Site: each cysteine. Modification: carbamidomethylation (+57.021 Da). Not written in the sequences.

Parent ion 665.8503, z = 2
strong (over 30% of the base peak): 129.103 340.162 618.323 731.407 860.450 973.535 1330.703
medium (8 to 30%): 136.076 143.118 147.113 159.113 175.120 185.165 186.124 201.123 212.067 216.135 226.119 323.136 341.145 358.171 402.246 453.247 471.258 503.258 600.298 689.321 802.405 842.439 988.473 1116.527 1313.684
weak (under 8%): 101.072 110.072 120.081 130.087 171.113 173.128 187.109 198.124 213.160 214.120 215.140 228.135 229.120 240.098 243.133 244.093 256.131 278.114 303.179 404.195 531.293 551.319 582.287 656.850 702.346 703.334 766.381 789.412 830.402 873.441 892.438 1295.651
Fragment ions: 173.128 int(IS-CO), 175.120 y1, 198.124 int(SK-H2O), 201.123 int(IS), 212.067 b2-H2O, 215.140 int(IE-CO), 216.135 int(SK), 228.135 int(LN), 243.133 int(IE), 340.162 b3-H2O, 341.145 b3-NH3, 358.171 b3, 402.246 y3, 453.247 b4-H2O, 471.258 b4, 531.293 y4, 551.319 y9++, 582.287 b5-H2O, 600.298 b5, 618.323 y5, 656.850 precursor-H2O++, 731.407 y6, 842.439 y7-H2O, 860.450 y7, 973.535 y8, 1330.703 precursor
Possible sequences: {"[+27.9949]-NSKIEISELNR": "80%", "NS[+27.9949]KIEISELNR": "10%"}
The site of the modification is ambiguous.
Source protein: Keratin, type II cytoskeletal 1 (KRT1, P04264) | Protein positions: 393-403 | Taxon: Homo sapiens | Neutral mass: 1329.686 Da

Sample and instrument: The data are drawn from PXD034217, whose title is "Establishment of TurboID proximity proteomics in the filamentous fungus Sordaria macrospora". The sample analysed here came from Sordaria macrospora. Mycelium ground in liquid nitrogen, lysed, SDS-denatured; biotinylated proteins enriched on Strep-Tactin Sepharose, short SDS-PAGE, in-gel trypsin digest, C18 StageTips; nanoLC C18 50 cm, Q Exactive HF, HCD, label-free quantification (MaxQuant). Digested with trypsin. Instrument: Q Exactive HF. Fragments with a clear isotope pattern were recalculated as singly charged ions.